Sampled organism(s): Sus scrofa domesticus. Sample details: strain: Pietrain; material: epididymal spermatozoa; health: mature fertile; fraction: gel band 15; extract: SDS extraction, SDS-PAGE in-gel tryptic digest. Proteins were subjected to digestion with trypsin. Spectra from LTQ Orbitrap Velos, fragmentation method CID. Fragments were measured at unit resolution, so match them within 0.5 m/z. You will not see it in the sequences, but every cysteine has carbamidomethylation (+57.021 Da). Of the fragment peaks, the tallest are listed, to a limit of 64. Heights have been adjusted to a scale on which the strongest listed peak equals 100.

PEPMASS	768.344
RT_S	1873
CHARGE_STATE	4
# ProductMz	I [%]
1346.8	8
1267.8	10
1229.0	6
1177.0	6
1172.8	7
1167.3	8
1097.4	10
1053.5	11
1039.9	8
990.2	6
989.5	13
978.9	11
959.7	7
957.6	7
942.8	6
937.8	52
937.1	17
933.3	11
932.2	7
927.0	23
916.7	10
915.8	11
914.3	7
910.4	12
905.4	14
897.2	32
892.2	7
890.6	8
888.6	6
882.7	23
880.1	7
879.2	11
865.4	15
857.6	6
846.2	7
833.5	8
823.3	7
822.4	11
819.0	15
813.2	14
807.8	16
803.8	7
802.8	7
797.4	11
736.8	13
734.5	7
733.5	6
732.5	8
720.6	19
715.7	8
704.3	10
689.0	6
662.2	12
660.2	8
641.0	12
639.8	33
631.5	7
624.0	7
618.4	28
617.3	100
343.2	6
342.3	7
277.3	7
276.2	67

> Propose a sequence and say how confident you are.
  NFM[Oxidation]QNSLHKEIHCHPQYGTDPEDTR (98%)

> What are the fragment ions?
276.2 [y2 +TR] | 617.3 [y5 +PED] | 732.5 [y6 +D] | 833.5 [y7 +T] | 890.6 [y8 +G] | 1053.5 [y9 +Y] | 639.8 [y11++ +PQ] | 1167.3 [y19++] | 1267.8 [y21++ +NS] | 897.2 [b14++] | 819.0 [b20+++] | 618.4 [y5 13C]

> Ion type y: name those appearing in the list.
y2, y5, y6, y7, y8, y9, y11, y19 and y21.

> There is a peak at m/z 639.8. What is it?
Peak at m/z 639.8, assigned y11++: the last 11 residues (PQYGTDPEDTR), charge 2+.

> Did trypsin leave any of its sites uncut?
1, located after K9.

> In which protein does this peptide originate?
Polycystin family receptor for egg jelly (A0A8D0Z542), residues 1814 to 1838 (not unique: other genes encoding it, 8).